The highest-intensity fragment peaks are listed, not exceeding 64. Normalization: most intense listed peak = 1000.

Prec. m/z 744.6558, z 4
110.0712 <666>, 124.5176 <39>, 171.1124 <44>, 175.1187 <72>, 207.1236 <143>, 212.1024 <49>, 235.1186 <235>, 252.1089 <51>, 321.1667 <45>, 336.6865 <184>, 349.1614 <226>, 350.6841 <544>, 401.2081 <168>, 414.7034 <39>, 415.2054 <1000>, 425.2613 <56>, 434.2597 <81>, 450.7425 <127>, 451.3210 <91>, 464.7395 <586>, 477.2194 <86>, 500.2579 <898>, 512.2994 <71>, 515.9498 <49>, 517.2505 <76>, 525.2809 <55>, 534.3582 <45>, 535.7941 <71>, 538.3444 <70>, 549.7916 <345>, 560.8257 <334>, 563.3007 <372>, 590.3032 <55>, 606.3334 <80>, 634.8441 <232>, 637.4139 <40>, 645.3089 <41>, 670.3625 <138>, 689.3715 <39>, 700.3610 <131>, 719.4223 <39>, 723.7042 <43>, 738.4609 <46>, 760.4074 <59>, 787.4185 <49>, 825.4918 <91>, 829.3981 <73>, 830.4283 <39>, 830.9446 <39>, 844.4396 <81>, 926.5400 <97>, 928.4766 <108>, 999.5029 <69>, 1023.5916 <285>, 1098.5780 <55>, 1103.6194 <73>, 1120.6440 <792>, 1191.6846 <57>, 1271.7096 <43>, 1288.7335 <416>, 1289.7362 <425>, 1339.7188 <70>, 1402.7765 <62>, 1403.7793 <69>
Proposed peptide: [+304.2071]-EEHEVAVLGAPHNPAPPTSTVIHIR
How sure: 0.99
Modifications: a TMTpro tag on the N-terminus | Share of listed intensity explained: 88% | Cleavages seen: 22 of 24 | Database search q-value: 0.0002 | From protein: Interferon-induced transmembrane protein 3 (IFITM3, Q01628) | Protein positions: 25-49 | Protein's organism: Homo sapiens | Residues the ladder does not order: P11-H12, H23-I24
Fragment matches: 175.12 y1, 425.26 y3, 538.34 y4, 637.41 y5, 738.46 y6, 825.49 y7, 926.54 y8, 1023.59 y9, 512.30 y9^2, 1120.64 y10, 560.83 y10^2, 1191.68 y11, 1288.73 y12, 1402.78 y13, 434.26 b1, 563.30 b2, 700.36 b3, 350.68 b3^2, 829.40 b4, 415.21 b4^2, 928.48 b5, 464.74 b5^2, 999.50 b6, 500.26 b6^2, 1098.58 b7, 549.79 b7^2, 606.33 b8^2, 634.84 b9^2, 1339.72 b10, 670.36 b10^2, 787.42 b12^2, 525.28 b12^3, 844.44 b13^2, 1103.62 y10-NH3, 1271.71 y12-NH3, 171.11 int VA, 207.12 int PH-CO, 212.10 int NP, 235.12 int PH, 252.11 int HN, 349.16 int PHN, 517.25 int PHNPA, 110.07 imm H, 1289.74 y12 M+1, 1403.78 y13 M+1

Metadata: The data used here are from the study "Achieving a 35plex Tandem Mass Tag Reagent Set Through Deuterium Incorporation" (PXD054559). The sample was obtained from Homo sapiens. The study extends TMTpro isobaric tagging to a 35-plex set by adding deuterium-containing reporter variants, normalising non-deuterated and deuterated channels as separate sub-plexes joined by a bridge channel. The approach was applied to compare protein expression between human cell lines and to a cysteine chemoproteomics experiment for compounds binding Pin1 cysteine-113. Conditions of this sample: material: cells. Digest: trypsin. Fragmentation was carried out by HCD.